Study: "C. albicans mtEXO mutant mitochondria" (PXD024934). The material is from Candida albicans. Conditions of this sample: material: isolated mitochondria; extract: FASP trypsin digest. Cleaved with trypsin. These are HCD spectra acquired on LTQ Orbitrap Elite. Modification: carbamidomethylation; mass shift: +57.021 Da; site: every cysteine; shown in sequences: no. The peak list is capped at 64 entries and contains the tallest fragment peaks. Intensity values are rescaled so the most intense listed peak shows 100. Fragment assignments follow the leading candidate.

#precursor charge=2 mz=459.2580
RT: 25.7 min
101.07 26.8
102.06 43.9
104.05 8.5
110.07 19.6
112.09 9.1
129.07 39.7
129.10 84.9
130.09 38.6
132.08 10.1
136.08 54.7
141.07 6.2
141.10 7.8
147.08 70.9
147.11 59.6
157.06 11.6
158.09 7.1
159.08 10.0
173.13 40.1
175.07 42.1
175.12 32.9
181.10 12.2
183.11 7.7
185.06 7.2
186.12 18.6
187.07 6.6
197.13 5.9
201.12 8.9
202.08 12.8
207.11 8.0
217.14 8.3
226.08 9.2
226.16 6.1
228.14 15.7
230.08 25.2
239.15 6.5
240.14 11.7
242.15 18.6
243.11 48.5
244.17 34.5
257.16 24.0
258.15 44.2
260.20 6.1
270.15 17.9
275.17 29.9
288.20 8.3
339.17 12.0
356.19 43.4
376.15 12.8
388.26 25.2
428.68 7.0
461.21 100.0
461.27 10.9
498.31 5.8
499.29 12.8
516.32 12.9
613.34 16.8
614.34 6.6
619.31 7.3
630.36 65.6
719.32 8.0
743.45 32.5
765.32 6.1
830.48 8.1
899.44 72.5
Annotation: {"101.07": "immonium Q", "129.10": "y1-H2O", "130.09": "y1-NH3", "147.08": "a2", "147.11": "y1", "157.06": "b2-H2O", "175.07": "b2", "257.16": "y2-H2O", "258.15": "y2-NH3", "270.15": "b3-H2O", "275.17": "y2", "356.19": "internal-LNQ", "388.26": "y3", "498.31": "y4-H2O", "499.29": "y4-NH3", "516.32": "y4", "630.36": "y5", "743.45": "y6", "830.48": "y7"}
Interpretation: SSLNQIQK
Reliability: 99%
Also possible: n/a
Chemical formula: C38H68N12O14
Calculated monoisotopic mass: 916.4978 Da
Error: +4.0 ppm
Matched intensity: 44%
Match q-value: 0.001
Protein: Mitochondrial 37S ribosomal protein MRPS12 (CAALFM_C106070WA, Q5AA46)
Precursor neutral mass: 916.501 Da
Peptide ends: one end was not made by the enzyme